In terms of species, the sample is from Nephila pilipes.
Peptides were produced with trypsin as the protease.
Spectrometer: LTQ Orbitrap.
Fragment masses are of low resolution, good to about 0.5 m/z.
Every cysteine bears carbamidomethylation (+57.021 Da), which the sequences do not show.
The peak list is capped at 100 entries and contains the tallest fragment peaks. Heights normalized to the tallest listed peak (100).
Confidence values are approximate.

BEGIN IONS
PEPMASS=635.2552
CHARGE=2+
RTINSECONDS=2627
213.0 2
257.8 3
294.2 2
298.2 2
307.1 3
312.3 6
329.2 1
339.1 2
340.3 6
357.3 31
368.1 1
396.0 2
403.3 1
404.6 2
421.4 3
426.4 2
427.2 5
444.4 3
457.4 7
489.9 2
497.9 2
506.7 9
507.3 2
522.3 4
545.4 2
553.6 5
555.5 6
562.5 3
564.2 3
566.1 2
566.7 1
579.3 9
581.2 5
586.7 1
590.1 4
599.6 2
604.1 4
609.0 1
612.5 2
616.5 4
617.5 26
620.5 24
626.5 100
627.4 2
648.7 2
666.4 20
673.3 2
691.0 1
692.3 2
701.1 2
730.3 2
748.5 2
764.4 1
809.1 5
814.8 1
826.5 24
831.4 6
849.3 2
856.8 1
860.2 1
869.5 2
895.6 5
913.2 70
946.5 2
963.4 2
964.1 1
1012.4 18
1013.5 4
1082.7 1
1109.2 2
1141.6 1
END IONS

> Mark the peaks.
307.1 → y2 +CK
421.4 → y3 +N
522.3 → y4 +T
579.3 → y5 +G
666.4 → y6 +S
826.5 → y7 +C
913.2 → y8 +S
457.4 → y8^2+
1012.4 → y9 +V
506.7 → y9^2+
555.5 → y10^2+ +P
357.3 → b3 +CPV
444.4 → b4 +S
604.1 → b5 +C
748.5 → b7 +SG
849.3 → b8 +T
963.4 → b9 +N
339.1 → b3-18
730.3 → b7-18
831.4 → b8-18
946.5 → b9-17
626.5 → parent-18^2+
1013.5 → y9 iso1

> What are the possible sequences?
CPVSCSGTNCK - 99%

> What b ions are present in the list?
b3, b4, b5, b7, b8 and b9.